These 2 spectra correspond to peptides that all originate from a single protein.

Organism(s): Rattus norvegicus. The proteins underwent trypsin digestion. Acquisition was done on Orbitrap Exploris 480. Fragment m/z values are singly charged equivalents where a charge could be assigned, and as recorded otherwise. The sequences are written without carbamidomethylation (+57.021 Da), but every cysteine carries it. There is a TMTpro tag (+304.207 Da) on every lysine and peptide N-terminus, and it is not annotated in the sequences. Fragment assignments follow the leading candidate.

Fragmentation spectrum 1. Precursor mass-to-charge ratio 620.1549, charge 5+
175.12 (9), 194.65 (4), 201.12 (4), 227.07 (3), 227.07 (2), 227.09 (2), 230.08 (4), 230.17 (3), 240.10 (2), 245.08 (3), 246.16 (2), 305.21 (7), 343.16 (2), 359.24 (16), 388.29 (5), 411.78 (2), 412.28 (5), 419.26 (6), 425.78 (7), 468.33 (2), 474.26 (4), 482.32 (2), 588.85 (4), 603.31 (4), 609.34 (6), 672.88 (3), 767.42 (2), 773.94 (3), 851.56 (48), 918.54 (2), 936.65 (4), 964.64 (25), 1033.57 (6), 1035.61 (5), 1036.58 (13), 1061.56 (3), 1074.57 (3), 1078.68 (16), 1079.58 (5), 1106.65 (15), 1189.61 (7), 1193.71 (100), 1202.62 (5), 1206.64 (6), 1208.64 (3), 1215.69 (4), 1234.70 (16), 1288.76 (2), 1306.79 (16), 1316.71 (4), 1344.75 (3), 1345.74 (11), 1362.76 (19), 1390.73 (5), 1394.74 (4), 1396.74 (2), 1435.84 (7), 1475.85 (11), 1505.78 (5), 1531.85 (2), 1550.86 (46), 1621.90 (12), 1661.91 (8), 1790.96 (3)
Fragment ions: b5 = 1193.71; b2 = 851.56; b8 = 1550.86; b3 = 964.64; y9 = 1362.76; y8 = 1234.70; y3 = 359.24; b4 = 1078.68; b6 = 1306.79; y7 = 1106.65; b9 = 1621.90; y9-NH3 = 1345.74; y10 = 1475.85; y1 = 175.12; y12 = 1661.91; b7 = 1435.84; intact tag = 305.21; b1 = 419.26; y8-NH3++ = 609.34; y6 = 1035.61; a3 = 936.65; y4 = 474.26; b5-NH3++ = 588.85; y5 = 603.31; internal ND = 230.08; y9-H2O = 1344.75; y11++ = 773.94; y9-H2O++ = 672.88; internal ED = 245.08; internal ED-H2O = 227.07; y13 = 1790.96; internal LND = 343.16; y2 = 246.16; b8-NH3++ = 767.42
ID: NKLNDLEDALQQAKEDLAR, probability 99%

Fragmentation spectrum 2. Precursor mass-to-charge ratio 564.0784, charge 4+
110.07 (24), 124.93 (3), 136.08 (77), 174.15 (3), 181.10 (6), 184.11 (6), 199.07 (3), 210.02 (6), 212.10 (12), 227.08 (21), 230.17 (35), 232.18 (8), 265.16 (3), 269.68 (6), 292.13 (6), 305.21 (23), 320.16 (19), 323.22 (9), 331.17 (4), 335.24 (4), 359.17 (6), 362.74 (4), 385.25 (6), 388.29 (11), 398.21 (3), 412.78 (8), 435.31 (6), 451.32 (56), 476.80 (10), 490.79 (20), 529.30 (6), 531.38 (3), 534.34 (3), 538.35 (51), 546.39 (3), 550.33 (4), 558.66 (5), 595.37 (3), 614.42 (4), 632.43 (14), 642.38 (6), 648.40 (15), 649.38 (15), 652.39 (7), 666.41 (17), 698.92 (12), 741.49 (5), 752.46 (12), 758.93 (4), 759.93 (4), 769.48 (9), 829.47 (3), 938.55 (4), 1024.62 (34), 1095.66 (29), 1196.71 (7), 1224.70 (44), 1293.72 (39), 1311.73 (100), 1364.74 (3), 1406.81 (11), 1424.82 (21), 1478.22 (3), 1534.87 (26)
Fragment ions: b7 = 1311.73; imm. Y = 136.08; y1 = 451.32; y2 = 538.35; b6 = 1224.70; b7-H2O = 1293.72; b4 = 1024.62; b5 = 1095.66; intact tag = 305.21; b8 = 1424.82; y3 = 666.41; y3-NH3 = 649.38; y3-H2O = 648.40; b8-H2O = 1406.81; b2++ = 412.78; a6 = 1196.71; internal YQ = 292.13; y2++ = 269.68; y4 = 829.47
ID: SKAEAESLYQSK, probability 99%

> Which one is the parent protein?
Keratin, type II cytoskeletal 1 (KRT1, P04264, Homo sapiens).

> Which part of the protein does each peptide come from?
SKAEAESLYQSK (365-376), NKLNDLEDALQQAKEDLAR (442-460).

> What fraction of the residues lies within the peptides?
Sequence coverage: 31/644 residues, 5%.